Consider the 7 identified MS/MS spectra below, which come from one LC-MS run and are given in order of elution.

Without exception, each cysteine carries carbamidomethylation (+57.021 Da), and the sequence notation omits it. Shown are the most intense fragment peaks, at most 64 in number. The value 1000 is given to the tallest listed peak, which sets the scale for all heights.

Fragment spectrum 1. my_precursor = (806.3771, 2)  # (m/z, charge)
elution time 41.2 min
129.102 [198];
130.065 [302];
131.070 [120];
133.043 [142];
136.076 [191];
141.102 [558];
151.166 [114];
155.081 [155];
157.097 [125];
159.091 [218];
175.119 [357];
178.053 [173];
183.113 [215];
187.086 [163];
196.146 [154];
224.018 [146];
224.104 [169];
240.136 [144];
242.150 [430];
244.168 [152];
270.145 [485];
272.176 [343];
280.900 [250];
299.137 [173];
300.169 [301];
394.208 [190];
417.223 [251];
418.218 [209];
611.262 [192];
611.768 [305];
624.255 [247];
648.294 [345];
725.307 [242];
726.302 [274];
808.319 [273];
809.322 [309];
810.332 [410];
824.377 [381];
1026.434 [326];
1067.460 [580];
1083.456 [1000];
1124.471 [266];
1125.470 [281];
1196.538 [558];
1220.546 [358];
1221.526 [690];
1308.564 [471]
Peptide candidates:
1. SSLQLGSDVTCMGTR: 99%
Elemental formula: C63H110N20O25S2; Intensity explained: 27%; Cleavages seen: 7 of 14
Peaks accounted for:
129.102 [198] (?);
130.065 [302] (?);
131.070 [120] (?);
133.043 [142] (imm(C(cam)));
136.076 [191] (?);
141.102 [558] (?);
151.166 [114] (?);
155.081 [155] (?);
157.097 [125] (?);
159.091 [218] (?);
175.119 [357] (y1);
178.053 [173] (?);
183.113 [215] (?);
187.086 [163] (?);
196.146 [154] (?);
224.018 [146] (?);
224.104 [169] (?);
240.136 [144] (?);
242.150 [430] (?);
244.168 [152] (?);
270.145 [485] (b3-H2O);
272.176 [343] (?);
280.900 [250] (?);
299.137 [173] (?);
300.169 [301] (?);
394.208 [190] (?);
417.223 [251] (?);
418.218 [209] (?);
611.262 [192] (?);
611.768 [305] (?);
624.255 [247] (y5);
648.294 [345] (?);
725.307 [242] (y6);
726.302 [274] (?);
808.319 [273] (?);
809.322 [309] (?);
810.332 [410] (?);
824.377 [381] (y7);
1026.434 [326] (y9);
1067.460 [580] (?);
1083.456 [1000] (y10);
1124.471 [266] (?);
1125.470 [281] (?);
1196.538 [558] (y11);
1220.546 [358] (?);
1221.526 [690] (?);
1308.564 [471] (?)

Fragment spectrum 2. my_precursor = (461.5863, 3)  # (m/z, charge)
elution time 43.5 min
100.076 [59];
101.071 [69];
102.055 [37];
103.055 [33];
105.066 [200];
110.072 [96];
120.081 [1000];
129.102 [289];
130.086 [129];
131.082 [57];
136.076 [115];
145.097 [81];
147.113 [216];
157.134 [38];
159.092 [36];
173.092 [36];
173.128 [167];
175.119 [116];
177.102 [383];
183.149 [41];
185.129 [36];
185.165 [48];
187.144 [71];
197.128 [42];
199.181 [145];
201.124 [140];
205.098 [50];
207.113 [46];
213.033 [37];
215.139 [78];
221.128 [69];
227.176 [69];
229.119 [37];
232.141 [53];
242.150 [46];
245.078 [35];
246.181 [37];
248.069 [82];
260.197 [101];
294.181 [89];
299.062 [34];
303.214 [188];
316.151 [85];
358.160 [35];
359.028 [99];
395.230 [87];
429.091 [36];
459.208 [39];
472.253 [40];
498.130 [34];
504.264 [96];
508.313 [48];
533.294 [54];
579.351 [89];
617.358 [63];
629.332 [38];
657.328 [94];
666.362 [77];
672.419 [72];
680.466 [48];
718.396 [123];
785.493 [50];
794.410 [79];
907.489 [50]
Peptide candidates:
1. SLRDQGFALTFK: 99%
Elemental formula: C63H99N17O18; Intensity explained: 40%; Cleavages seen: 8 of 11
Peaks accounted for:
100.076 [59] (?);
101.071 [69] (imm(Q));
102.055 [37] (?);
103.055 [33] (?);
105.066 [200] (?);
110.072 [96] (?);
120.081 [1000] (imm(F));
129.102 [289] (y1-H2O);
130.086 [129] (y1-NH3);
131.082 [57] (?);
136.076 [115] (?);
145.097 [81] (?);
147.113 [216] (y1);
157.134 [38] (?);
159.092 [36] (?);
173.092 [36] (?);
173.128 [167] (a2);
175.119 [116] (?);
177.102 [383] (?);
183.149 [41] (?);
185.129 [36] (?);
185.165 [48] (?);
187.144 [71] (?);
197.128 [42] (?);
199.181 [145] (?);
201.124 [140] (b2);
205.098 [50] (?);
207.113 [46] (?);
213.033 [37] (?);
215.139 [78] (?);
221.128 [69] (?);
227.176 [69] (?);
229.119 [37] (?);
232.141 [53] (?);
242.150 [46] (?);
245.078 [35] (?);
246.181 [37] (?);
248.069 [82] (?);
260.197 [101] (?);
294.181 [89] (y2);
299.062 [34] (?);
303.214 [188] (?);
316.151 [85] (?);
358.160 [35] (?);
359.028 [99] (?);
395.230 [87] (y3);
429.091 [36] (?);
459.208 [39] (?);
472.253 [40] (b4);
498.130 [34] (?);
504.264 [96] (?);
508.313 [48] (y4);
533.294 [54] (?);
579.351 [89] (y5);
617.358 [63] (?);
629.332 [38] (?);
657.328 [94] (b6);
666.362 [77] (?);
672.419 [72] (?);
680.466 [48] (?);
718.396 [123] (?);
785.493 [50] (?);
794.410 [79] (?);
907.489 [50] (?)

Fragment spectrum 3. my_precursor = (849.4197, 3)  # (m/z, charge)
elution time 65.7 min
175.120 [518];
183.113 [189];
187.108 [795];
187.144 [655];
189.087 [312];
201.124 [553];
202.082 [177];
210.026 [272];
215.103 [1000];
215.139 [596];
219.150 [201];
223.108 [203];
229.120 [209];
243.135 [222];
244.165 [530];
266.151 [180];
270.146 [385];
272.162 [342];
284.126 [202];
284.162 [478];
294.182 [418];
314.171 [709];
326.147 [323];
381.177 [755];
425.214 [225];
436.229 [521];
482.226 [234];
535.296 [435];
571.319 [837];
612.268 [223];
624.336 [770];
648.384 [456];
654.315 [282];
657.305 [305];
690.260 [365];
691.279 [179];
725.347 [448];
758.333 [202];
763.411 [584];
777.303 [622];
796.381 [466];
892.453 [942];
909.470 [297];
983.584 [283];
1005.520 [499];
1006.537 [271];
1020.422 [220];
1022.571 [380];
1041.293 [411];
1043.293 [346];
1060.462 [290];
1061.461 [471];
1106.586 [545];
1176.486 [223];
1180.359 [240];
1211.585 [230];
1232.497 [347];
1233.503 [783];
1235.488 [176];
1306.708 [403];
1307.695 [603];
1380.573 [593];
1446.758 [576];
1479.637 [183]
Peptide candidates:
1. STVTCLDWHPNNVLLAAGSTDFK: 90%
Elemental formula: C112H172N30O36S; Intensity explained: 17%; Cleavages seen: 7 of 22
Peaks accounted for:
175.120 [518] (?);
183.113 [189] (?);
187.108 [795] (?);
187.144 [655] (?);
189.087 [312] (b2);
201.124 [553] (?);
202.082 [177] (?);
210.026 [272] (?);
215.103 [1000] (?);
215.139 [596] (?);
219.150 [201] (?);
223.108 [203] (?);
229.120 [209] (?);
243.135 [222] (?);
244.165 [530] (?);
266.151 [180] (?);
270.146 [385] (b3-H2O);
272.162 [342] (?);
284.126 [202] (?);
284.162 [478] (?);
294.182 [418] (y2);
314.171 [709] (?);
326.147 [323] (?);
381.177 [755] (?);
425.214 [225] (?);
436.229 [521] (?);
482.226 [234] (?);
535.296 [435] (?);
571.319 [837] (?);
612.268 [223] (?);
624.336 [770] (?);
648.384 [456] (?);
654.315 [282] (y6);
657.305 [305] (?);
690.260 [365] (?);
691.279 [179] (?);
725.347 [448] (y7);
758.333 [202] (?);
763.411 [584] (?);
777.303 [622] (?);
796.381 [466] (y8);
892.453 [942] (y9-NH3);
909.470 [297] (y9);
983.584 [283] (?);
1005.520 [499] (y10-NH3);
1006.537 [271] (?);
1020.422 [220] (?);
1022.571 [380] (?);
1041.293 [411] (?);
1043.293 [346] (?);
1060.462 [290] (?);
1061.461 [471] (?);
1106.586 [545] (?);
1176.486 [223] (?);
1180.359 [240] (?);
1211.585 [230] (?);
1232.497 [347] (?);
1233.503 [783] (?);
1235.488 [176] (?);
1306.708 [403] (?);
1307.695 [603] (?);
1380.573 [593] (?);
1446.758 [576] (y14);
1479.637 [183] (?)

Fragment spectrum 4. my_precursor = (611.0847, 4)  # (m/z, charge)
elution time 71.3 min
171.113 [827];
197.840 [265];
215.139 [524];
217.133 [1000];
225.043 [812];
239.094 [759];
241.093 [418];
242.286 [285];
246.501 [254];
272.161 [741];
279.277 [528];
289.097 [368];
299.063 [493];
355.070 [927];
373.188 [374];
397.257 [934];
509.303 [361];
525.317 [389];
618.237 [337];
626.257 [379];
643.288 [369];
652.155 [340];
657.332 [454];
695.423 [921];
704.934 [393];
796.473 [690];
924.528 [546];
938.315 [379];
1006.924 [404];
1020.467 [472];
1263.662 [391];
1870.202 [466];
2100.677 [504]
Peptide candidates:
1. LGITPFQEFKQDLQTGIQHIK: 90%
Elemental formula: C112H177N29O32; Intensity explained: 31%; Cleavages seen: 6 of 20
Peaks accounted for:
171.113 [827] (b2);
197.840 [265] (?);
215.139 [524] (?);
217.133 [1000] (?);
225.043 [812] (?);
239.094 [759] (?);
241.093 [418] (?);
242.286 [285] (?);
246.501 [254] (?);
272.161 [741] (int. GIT);
279.277 [528] (?);
289.097 [368] (?);
299.063 [493] (?);
355.070 [927] (?);
373.188 [374] (int. PFQ);
397.257 [934] (y3);
509.303 [361] (?);
525.317 [389] (y4);
618.237 [337] (?);
626.257 [379] (?);
643.288 [369] (?);
652.155 [340] (?);
657.332 [454] (?);
695.423 [921] (y6);
704.934 [393] (?);
796.473 [690] (y7);
924.528 [546] (y8);
938.315 [379] (?);
1006.924 [404] (?);
1020.467 [472] (?);
1263.662 [391] (?);
1870.202 [466] (?);
2100.677 [504] (?)

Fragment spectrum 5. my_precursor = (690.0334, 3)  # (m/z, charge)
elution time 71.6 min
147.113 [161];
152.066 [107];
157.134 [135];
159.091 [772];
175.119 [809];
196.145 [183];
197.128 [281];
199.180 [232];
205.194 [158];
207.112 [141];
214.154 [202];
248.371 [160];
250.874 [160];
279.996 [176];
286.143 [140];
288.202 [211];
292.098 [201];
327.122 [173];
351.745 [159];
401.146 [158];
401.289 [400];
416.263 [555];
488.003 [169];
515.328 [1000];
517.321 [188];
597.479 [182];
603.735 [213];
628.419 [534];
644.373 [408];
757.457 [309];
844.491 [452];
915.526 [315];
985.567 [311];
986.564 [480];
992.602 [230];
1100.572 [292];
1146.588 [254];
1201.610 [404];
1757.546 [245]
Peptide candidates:
1. LKQEYFLCAASLQDLIR: 99%
Elemental formula: C93H150N24O27S; Intensity explained: 31%; Cleavages seen: 9 of 16
Peaks accounted for:
147.113 [161] (?);
152.066 [107] (?);
157.134 [135] (?);
159.091 [772] (?);
175.119 [809] (y1);
196.145 [183] (?);
197.128 [281] (?);
199.180 [232] (?);
205.194 [158] (?);
207.112 [141] (?);
214.154 [202] (?);
248.371 [160] (?);
250.874 [160] (?);
279.996 [176] (?);
286.143 [140] (?);
288.202 [211] (y2);
292.098 [201] (?);
327.122 [173] (?);
351.745 [159] (?);
401.146 [158] (?);
401.289 [400] (y3);
416.263 [555] (?);
488.003 [169] (?);
515.328 [1000] (?);
517.321 [188] (?);
597.479 [182] (?);
603.735 [213] (?);
628.419 [534] (?);
644.373 [408] (y5);
757.457 [309] (y6);
844.491 [452] (y7);
915.526 [315] (y8);
985.567 [311] (?);
986.564 [480] (y9);
992.602 [230] (?);
1100.572 [292] (?);
1146.588 [254] (y10);
1201.610 [404] (?);
1757.546 [245] (?)

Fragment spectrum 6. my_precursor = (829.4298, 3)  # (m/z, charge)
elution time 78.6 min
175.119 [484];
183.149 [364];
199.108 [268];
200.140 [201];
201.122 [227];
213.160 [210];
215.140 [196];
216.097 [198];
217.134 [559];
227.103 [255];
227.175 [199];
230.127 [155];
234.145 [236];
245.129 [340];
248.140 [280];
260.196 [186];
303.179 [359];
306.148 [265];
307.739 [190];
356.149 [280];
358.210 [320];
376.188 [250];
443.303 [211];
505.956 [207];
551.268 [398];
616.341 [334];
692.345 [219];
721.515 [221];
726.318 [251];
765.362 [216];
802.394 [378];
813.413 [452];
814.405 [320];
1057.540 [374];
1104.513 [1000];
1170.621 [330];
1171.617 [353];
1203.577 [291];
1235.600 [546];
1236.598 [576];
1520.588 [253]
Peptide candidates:
1. VKNDENIPFLLVGNMADLAEQR: 90%
Elemental formula: C108H176N30O35S; Intensity explained: 31%; Cleavages seen: 8 of 21
Peaks accounted for:
175.119 [484] (y1);
183.149 [364] (?);
199.108 [268] (?);
200.140 [201] (?);
201.122 [227] (?);
213.160 [210] (?);
215.140 [196] (?);
216.097 [198] (?);
217.134 [559] (?);
227.103 [255] (?);
227.175 [199] (?);
230.127 [155] (?);
234.145 [236] (?);
245.129 [340] (?);
248.140 [280] (?);
260.196 [186] (?);
303.179 [359] (y2);
306.148 [265] (?);
307.739 [190] (?);
356.149 [280] (?);
358.210 [320] (?);
376.188 [250] (?);
443.303 [211] (?);
505.956 [207] (?);
551.268 [398] (?);
616.341 [334] (y5);
692.345 [219] (?);
721.515 [221] (?);
726.318 [251] (?);
765.362 [216] (?);
802.394 [378] (?);
813.413 [452] (b7);
814.405 [320] (?);
1057.540 [374] (b9);
1104.513 [1000] (y10);
1170.621 [330] (b10);
1171.617 [353] (b10 iso1);
1203.577 [291] (y11);
1235.600 [546] (?);
1236.598 [576] (?);
1520.588 [253] (?)

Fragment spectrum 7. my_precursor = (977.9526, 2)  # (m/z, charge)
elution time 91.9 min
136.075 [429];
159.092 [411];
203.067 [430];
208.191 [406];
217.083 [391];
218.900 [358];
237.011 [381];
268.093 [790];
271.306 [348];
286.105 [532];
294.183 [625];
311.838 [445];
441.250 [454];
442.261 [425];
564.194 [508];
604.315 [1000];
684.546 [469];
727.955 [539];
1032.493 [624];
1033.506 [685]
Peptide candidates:
1. DSTDYDIIDEAIYFFK: 90%
Elemental formula: C91H127N17O31; Intensity explained: 43%; Cleavages seen: 4 of 15
Peaks accounted for:
136.075 [429] (imm(Y));
159.092 [411] (?);
203.067 [430] (b2);
208.191 [406] (?);
217.083 [391] (int. TD);
218.900 [358] (?);
237.011 [381] (?);
268.093 [790] (?);
271.306 [348] (?);
286.105 [532] (b3-H2O);
294.183 [625] (y2);
311.838 [445] (?);
441.250 [454] (y3);
442.261 [425] (?);
564.194 [508] (b5-H2O);
604.315 [1000] (y4);
684.546 [469] (?);
727.955 [539] (?);
1032.493 [624] (?);
1033.506 [685] (?)

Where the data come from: This sample is of Elysia crispata origin. Mucus extracted in Tris/urea/SDS buffer, reduced, alkylated, acetone-precipitated; SDS-PAGE, in-gel trypsin digestion; nanoLC (EASY-Spray C18, 120 min gradient) on Q Exactive Orbitrap MS/MS. Digestion protease: trypsin. Mass spectrometer: Q Exactive. Fragmentation method: HCD.